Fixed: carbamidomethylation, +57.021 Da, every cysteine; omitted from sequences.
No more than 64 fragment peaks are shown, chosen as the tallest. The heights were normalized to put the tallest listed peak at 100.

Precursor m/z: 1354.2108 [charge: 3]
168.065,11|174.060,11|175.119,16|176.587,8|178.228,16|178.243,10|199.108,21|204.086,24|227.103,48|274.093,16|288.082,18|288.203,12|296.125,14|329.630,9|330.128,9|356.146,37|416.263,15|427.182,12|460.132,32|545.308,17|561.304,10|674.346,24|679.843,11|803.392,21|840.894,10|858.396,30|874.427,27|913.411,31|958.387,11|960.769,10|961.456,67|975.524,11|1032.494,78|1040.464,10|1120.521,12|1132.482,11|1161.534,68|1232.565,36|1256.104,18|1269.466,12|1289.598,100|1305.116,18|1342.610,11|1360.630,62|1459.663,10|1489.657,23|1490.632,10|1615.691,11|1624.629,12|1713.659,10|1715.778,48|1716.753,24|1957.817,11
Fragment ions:
* 175.119 = y1 +R
* 288.203 = y2 +L
* 416.263 = y3 +Q
* 545.308 = y4 +E
* 674.346 = y5 +E
* 803.392 = y6 +E
* 874.427 = y7 +A
* 961.456 = y8 +S
* 1032.494 = y9 +A
* 1161.534 = y10 +E
* 1232.565 = y11 +A
* 1289.598 = y12 +G
* 1360.630 = y13 +A
* 1489.657 = y14 +E
* 1715.778 = y16 +PE
* 858.396 = y16²⁺
* 174.060 = b1 +[Acetyl]-M
* 1269.466 = b12
* 1624.629 = b15 +PEE
* 1342.610 = y13-H2O
* 913.411 = y17-H2O²⁺
* 199.108 = int PE-CO
* 227.103 = int PE
* 288.082 = int DGD
* 330.128 = int EEA
* 356.146 = int PEE
* 427.182 = int PEEA
Possible sequences:
1) [Acetyl]-MDGDGDPESVSHPEEAS[Phospho]PEEQPEEAGAEASAEEEQLR (0.95)
Modifications: acetylation on the N-terminus and phosphorylation on S17
Error: +3.6 ppm
Explained intensity: 71%
Protein: F-box only protein 2 (Fbxo2, Q80UW2)
Protein's organism: Mus musculus
Precursor neutral mass: 4059.611 Da
Order not fixed by the main ion series: D2-H12, P13-E15, A16-Q21, P22-E23

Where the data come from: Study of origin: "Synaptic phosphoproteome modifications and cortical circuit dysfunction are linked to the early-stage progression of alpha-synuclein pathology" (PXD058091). Sample species: Mus musculus. Sample conditions: strain: C57; material: sensorimotor cortex homogenate; treatment: alpha-synuclein preformed fibrils; time: 3 months post-injection; extract: phosphopeptide enrichment (PolyMAC). Digestion of the proteins employed trypsin. Mass spectrometer: Orbitrap Fusion Lumos. Fragmentation method: HCD.